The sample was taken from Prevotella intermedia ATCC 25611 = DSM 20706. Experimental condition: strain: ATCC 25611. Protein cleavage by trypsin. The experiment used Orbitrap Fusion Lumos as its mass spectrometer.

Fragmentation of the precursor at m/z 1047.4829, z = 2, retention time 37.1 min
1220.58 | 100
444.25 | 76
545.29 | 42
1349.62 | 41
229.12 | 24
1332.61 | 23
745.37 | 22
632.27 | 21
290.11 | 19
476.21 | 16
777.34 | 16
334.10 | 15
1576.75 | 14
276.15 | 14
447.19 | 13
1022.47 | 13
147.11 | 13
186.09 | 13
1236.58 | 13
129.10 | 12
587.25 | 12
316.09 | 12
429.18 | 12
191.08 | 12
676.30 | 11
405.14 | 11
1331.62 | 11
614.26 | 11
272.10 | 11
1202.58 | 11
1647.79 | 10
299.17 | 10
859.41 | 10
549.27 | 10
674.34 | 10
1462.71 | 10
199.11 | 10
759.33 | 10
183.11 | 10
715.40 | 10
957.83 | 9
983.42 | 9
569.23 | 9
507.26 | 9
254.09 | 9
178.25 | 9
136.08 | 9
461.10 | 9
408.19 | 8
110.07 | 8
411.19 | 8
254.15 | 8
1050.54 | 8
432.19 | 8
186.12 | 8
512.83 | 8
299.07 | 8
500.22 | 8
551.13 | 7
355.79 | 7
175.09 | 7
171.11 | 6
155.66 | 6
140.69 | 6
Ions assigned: 147.11 = y1 +K, 276.15 = y2 +E, 444.25 = y4 +PA, 545.29 = y5 +T, 674.34 = y6 +E, 745.37 = y7 +A, 859.41 = y8 +N, 1022.47 = y9 +Y, 1220.58 = y11 +PT, 1462.71 = y13 +IE, 1576.75 = y14 +N, 1647.79 = y15 +A, 229.12 = b2 +ID, 447.19 = b3 +W[+31.9898], 632.27 = b5 +AN, 129.10 = y1-H2O, 1202.58 = y11-H2O, 1331.62 = y12-H2O, 429.18 = b3-H2O, 500.22 = b4-H2O, 614.26 = b5-H2O, 171.11 = internal PT-CO, 186.09 = internal AN, 199.11 = internal PT, 290.11 = internal W[+31.9898]A, 299.17 = internal ANI, 334.10 = internal DW[+31.9898], 405.14 = internal DW[+31.9898]A, 476.21 = internal PTYN, 676.30 = internal PTYNAE, 136.08 = Y immonium
Peptide: IDW[+31.9898]ANIEPTYNAETPAEK (good)
PTMs: dioxidation on W3; Elemental formula: C92H136N22O34; Precursor mass error: -3.7 ppm; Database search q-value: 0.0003; Order not shown by the fragments: I1-D2, I6-E7, P8-T9, P15-A16